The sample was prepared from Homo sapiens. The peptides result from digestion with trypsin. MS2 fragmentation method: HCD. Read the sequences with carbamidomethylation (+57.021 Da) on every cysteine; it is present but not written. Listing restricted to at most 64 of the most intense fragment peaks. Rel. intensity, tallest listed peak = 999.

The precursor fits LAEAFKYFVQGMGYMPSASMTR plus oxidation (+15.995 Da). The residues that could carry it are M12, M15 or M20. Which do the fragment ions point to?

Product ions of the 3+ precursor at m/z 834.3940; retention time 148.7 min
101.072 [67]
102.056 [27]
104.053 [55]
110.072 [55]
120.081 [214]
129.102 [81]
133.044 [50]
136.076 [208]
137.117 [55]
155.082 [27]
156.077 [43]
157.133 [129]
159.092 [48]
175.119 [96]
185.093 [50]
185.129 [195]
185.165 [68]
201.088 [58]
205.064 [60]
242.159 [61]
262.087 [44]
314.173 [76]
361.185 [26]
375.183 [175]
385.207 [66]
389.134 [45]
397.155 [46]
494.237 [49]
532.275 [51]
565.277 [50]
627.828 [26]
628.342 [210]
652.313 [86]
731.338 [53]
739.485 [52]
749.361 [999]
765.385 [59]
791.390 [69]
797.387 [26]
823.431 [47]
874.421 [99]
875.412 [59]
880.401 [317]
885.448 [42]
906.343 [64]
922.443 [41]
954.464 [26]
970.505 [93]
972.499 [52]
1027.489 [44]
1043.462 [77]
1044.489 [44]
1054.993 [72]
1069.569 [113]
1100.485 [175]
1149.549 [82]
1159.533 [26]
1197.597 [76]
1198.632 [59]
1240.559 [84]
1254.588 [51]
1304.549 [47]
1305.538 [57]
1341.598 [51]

The site is M12, and the peptide is written LAEAFKYFVQGM(+15.99)GYMPSASMTR. It is M12, and not M15, that fits y(8) at 880.401, y(9) at 1043.462 and y(10) at 1100.485. M12 accounts for y(7) at 749.361, y(8) at 880.401 and y(10) at 1100.485, which M20 cannot do.

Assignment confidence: 99%
Peak labels:
ion	m/z
imm(Q)	101.07
imm(E)	102.06
imm(M)	104.05
imm(F)	120.08
imm(Y)	136.08
a(2)	157.13
y(1)	175.12
PS internal	185.09
b(2)	185.13
AE internal	201.09
GM(+15.99) internal	205.06
GM(+15.99)G internal	262.09
b(3)	314.17
y(7)++	375.18
b(4)	385.21
y(4)	494.24
b(5)	532.28
y(5)	565.28
b(11)++	627.83
y(6)	652.31
y(7)-H2O	731.34
y(7)	749.36
b(7)	823.43
y(8)	880.40
b(8)	970.51
y(9)	1043.46
b(9)	1069.57
y(10)	1100.49
y(12)	1304.55